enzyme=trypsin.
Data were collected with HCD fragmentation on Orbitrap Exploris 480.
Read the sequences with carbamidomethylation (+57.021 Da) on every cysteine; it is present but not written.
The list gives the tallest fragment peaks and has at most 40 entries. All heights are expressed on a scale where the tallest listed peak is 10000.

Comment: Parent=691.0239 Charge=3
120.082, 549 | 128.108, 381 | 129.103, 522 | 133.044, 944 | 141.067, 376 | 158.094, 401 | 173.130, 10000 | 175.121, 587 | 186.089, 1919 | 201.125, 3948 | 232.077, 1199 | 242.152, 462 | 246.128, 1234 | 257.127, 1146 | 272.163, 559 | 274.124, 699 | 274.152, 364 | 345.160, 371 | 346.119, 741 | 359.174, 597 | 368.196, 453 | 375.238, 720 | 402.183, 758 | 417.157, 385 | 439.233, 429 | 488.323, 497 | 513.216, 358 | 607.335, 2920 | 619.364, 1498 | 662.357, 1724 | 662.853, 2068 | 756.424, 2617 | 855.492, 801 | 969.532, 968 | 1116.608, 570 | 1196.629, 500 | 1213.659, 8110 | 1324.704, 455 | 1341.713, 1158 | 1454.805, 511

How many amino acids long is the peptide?
18 residues long.

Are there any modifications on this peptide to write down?
No modification to report.

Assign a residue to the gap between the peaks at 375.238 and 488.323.
Spacing 113.085 -> leucine or isoleucine (L/I), residue mass 113.084.

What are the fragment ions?
a2 at 173.130, y10 at 1213.659, b2 at 201.125, y10++ at 607.335, y6 at 756.424, y11-NH3++ at 662.853, internal AN at 186.089, y11-H2O++ at 662.357, y5 at 619.364, internal CL-CO at 246.128, internal AC at 232.077, y11 at 1341.713, internal ANA at 257.127, y8 at 969.532, immonium C(cam) at 133.044, y7 at 855.492, internal CLQ at 402.183, internal NAC at 346.119, y3 at 375.238, internal CL at 274.124, internal PFN at 359.174, y1 at 175.121, y9 at 1116.608, b3 at 272.163, immonium F at 120.082, y12 at 1454.805, y10-NH3 at 1196.629, y4 at 488.323, internal LQ at 242.152, y11-NH3 at 1324.704, b4-H2O at 368.196, b5-H2O at 439.233, y1-NH3 at 158.094, internal ANAC at 417.157, internal ACL at 345.160

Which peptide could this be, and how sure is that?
{"TVANACLQPFNVHMLSLR": "near certain, 99%"}

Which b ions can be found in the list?
b2 and b3.